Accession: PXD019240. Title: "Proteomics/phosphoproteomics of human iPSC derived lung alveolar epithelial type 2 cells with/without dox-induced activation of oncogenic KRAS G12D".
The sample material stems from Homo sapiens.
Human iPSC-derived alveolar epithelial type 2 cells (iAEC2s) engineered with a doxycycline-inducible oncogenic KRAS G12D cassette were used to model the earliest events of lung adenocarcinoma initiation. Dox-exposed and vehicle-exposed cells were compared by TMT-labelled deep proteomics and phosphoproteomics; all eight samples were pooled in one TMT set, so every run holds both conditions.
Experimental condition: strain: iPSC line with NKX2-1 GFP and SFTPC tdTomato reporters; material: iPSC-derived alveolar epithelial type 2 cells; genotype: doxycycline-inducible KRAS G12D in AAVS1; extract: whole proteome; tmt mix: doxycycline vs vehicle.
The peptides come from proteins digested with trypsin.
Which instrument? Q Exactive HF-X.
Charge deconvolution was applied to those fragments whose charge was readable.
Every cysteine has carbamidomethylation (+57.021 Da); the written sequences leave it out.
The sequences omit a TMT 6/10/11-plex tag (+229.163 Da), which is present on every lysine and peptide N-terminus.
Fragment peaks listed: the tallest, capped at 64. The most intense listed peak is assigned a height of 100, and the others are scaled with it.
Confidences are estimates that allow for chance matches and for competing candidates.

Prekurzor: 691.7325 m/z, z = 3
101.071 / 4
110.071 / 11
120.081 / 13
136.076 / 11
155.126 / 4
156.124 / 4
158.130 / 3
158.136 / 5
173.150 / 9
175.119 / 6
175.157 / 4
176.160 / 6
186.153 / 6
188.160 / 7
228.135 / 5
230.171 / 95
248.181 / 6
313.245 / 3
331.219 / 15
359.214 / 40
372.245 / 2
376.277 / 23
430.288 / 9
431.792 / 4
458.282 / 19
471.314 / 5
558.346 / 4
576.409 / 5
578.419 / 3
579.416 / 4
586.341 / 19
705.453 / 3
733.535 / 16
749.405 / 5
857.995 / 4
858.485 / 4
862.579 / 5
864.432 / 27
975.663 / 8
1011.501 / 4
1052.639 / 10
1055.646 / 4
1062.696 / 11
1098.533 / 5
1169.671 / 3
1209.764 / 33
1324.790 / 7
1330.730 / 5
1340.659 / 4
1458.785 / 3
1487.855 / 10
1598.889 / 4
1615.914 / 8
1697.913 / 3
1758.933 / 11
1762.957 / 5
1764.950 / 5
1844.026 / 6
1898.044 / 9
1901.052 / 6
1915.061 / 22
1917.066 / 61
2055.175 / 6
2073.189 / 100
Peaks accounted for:
376.277: y(1) +K
733.535: y(2) +K
862.579: y(3) +E
431.792: y(3)^2+
975.663: y(4) +L
1062.696: y(5) +S
1209.764: y(6) +F
1324.790: y(7) +D
1487.855: y(8) +Y
1615.914: y(9) +Q
857.995: y(10)^2+ +V
359.214: b(1) +E
458.282: b(2) +V
586.341: b(3) +Q
749.405: b(4) +Y
864.432: b(5) +D
1011.501: b(6) +F
1098.533: b(7) +S
1340.659: b(9) +LE
1697.913: b(10) +K
1598.889: y(9)-NH3
331.219: a(1)
430.288: a(2)
558.346: a(3)
2073.189: p
228.135: int VQ
101.071: Q immonium
120.081: F immonium
136.076: Y immonium
230.171: whole tag
Best match: EVQYDFSLEKK
Estimated confidence: 0.99
Formula: C87[13C]12H156N17[15N]3O27
Bond coverage: 10 of 10
Protein match: Ubiquitin-associated protein 1 (UBAP1, Q9NZ09)
Taxon: Homo sapiens
Observed mass: 2072.176 Da
Order not shown by the fragments: none